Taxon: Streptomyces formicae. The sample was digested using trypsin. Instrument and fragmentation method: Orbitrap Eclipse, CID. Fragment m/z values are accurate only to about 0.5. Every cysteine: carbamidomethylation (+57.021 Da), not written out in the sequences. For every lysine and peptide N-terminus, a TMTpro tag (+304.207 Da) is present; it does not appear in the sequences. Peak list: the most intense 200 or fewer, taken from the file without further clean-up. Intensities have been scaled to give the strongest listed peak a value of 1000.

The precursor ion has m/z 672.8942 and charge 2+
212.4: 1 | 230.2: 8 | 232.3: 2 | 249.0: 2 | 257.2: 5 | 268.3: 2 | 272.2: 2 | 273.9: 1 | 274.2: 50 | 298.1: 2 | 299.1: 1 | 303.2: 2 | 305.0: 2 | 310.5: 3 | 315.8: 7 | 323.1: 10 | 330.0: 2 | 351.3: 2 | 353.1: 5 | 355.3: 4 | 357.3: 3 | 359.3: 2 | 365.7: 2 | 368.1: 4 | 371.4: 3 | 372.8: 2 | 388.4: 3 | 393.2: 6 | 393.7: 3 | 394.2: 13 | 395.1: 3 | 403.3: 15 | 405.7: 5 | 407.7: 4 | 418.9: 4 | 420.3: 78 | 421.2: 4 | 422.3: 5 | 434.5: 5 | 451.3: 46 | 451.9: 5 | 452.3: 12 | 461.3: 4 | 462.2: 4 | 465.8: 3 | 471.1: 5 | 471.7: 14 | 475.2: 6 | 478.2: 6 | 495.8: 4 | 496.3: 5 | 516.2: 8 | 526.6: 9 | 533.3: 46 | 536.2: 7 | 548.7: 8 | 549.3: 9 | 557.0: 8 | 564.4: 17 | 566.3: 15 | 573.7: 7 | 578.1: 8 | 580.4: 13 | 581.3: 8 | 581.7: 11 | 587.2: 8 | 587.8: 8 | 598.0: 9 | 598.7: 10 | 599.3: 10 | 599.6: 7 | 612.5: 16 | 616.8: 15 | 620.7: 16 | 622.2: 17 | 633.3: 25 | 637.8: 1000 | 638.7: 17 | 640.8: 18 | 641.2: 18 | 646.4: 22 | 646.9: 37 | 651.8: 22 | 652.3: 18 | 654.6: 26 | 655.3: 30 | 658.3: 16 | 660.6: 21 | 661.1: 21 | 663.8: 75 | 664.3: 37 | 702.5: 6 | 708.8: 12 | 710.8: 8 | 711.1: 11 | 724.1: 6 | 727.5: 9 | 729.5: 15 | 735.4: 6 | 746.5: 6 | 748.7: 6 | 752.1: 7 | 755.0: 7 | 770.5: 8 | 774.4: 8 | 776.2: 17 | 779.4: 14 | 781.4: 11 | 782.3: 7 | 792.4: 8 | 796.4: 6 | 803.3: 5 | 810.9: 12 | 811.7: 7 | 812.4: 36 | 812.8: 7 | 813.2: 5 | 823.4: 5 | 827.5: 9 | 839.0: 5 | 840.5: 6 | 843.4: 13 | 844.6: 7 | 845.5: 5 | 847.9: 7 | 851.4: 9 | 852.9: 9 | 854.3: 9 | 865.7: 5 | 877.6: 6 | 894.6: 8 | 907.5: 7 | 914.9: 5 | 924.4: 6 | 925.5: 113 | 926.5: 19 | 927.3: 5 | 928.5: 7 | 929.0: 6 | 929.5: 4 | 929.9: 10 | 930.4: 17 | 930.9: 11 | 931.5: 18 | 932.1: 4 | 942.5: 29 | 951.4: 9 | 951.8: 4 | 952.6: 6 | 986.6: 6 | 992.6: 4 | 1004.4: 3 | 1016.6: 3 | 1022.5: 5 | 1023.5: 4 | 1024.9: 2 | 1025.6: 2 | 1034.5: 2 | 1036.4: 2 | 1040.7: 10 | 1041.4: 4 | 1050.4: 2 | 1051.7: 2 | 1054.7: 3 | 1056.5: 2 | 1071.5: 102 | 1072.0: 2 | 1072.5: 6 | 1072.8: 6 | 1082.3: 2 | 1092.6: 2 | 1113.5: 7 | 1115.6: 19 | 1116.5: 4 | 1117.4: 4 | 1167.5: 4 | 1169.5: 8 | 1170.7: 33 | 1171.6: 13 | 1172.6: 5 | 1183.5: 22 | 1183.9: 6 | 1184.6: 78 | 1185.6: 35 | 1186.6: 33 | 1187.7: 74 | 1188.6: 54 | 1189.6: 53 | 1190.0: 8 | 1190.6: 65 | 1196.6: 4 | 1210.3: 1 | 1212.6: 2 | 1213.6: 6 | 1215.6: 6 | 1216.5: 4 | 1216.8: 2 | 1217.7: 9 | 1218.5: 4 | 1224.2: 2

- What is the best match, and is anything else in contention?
  1. DLPVNVEVR	99%

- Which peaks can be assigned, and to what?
  274.2 is y2+; 420.3 is b1+; 421.2 is b1+ 13C; 533.3 is b2+; 663.8 is precursor-H2O++; 812.4 is y7+; 925.5 is y8+; 926.5 is y8+ 13C; 942.5 is b6+; 1071.5 is b7+; 1170.7 is b8+; 1171.6 is b8+ 13C

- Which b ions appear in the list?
  b1, b2, b6, b7 and b8.

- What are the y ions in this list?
  y2, y7 and y8.